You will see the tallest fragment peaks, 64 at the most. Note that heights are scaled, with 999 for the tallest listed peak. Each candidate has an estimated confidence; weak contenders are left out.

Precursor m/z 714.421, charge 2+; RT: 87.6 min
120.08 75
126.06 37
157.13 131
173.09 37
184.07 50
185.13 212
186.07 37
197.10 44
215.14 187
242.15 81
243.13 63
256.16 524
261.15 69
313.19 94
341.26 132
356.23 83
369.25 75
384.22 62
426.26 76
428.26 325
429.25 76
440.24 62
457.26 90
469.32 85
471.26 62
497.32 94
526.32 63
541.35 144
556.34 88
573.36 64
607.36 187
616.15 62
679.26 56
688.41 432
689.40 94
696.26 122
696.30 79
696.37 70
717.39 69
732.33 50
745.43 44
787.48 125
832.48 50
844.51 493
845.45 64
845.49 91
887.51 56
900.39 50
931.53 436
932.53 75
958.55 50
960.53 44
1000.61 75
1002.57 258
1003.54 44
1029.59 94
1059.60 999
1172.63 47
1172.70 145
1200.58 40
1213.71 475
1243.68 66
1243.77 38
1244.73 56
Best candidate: ALALGASGVFIGRPV (99%)
Modified residues: none
Matched intensity: 67%
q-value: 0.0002
Order not shown by the fragments: A1-L2, G12-R13, P14-V15
Peaks accounted for: y11 (1059.60) | b3 (256.16) | y8 (844.51) | b13 (1213.71) | y9 (931.53) | y6 (688.41) | y4 (428.26) | y10 (1002.57) | b2 (185.13) | y2 (215.14) | b13++ (607.36) | y12 (1172.70) | y5 (541.35) | a2 (157.13) | y7 (787.48) | b6 (497.32) | a6 (469.32) | internal-ALG (242.15) | b5 (426.26) | Imm-F (120.08) | b4 (369.25) | b10 (887.51)

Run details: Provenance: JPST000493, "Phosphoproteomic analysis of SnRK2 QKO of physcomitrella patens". Experimental condition: organism: Physcomitrella patens. Cleaved with trypsin. Measurements were performed with TripleTOF 5600 as the instrument.